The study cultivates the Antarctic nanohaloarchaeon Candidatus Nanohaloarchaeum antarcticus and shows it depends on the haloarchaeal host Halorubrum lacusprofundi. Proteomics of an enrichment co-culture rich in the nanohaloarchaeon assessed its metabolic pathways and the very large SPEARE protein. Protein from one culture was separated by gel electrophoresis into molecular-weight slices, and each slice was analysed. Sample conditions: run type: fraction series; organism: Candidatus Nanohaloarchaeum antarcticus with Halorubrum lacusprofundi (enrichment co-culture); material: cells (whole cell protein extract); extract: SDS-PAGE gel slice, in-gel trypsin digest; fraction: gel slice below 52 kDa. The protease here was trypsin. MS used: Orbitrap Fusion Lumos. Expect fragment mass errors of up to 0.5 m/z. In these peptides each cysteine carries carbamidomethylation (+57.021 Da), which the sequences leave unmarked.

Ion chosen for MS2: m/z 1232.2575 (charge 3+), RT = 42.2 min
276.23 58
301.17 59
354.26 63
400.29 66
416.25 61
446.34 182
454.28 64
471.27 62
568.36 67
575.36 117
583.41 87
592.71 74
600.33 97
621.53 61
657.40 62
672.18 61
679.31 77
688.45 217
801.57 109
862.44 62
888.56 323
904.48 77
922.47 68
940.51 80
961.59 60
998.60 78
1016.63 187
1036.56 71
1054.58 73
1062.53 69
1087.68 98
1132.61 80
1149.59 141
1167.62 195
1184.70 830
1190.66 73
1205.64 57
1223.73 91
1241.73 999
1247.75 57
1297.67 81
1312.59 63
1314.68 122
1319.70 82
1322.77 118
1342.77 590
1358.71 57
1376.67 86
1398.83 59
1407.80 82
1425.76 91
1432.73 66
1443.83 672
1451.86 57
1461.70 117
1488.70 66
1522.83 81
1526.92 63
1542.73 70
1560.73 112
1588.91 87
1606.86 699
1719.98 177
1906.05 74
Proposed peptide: EGNVAEGPGENIFM(+15.99)VNDGEIYTTGPAQSILEGITR
Est. probability: 99%
Modified residues: oxidation on M14 | Error: +1.0 ppm | Matched intensity: 78% | Backbone bonds with an ion: 26 of 34 | Precursor neutral mass: 3693.751 Da
Fragment annotation:
| m/z | ion |
|---|---|
| 276.23 | y2+ |
| 446.34 | y4+ |
| 575.36 | y5+ |
| 688.45 | y6+ |
| 801.57 | y7+ |
| 888.56 | y8+ |
| 1016.63 | y9+ |
| 1087.68 | y10+ |
| 1184.70 | y11+ |
| 1241.73 | y12+ |
| 621.53 | y12++ |
| 1342.77 | y13+ |
| 1443.83 | y14+ |
| 1606.86 | y15+ |
| 1719.98 | y16+ |
| 1906.05 | y18+ |
| 301.17 | b3+ |
| 400.29 | b4+ |
| 471.27 | b5+ |
| 600.33 | b6+ |
| 657.40 | b7+ |
| 940.51 | b10+ |
| 1054.58 | b11+ |
| 1167.62 | b12+ |
| 1314.68 | b13+ |
| 1461.70 | b14+ |
| 1560.73 | b15+ |
| 998.60 | y9-H2O+ |
| 1223.73 | y12-H2O+ |
| 1425.76 | y14-H2O+ |
| 1588.91 | y15-H2O+ |
| 454.28 | b5-NH3+ |
| 922.47 | b10-H2O+ |
| 1149.59 | b12-H2O+ |
| 1297.67 | b13-NH3+ |
| 1542.73 | b15-H2O+ |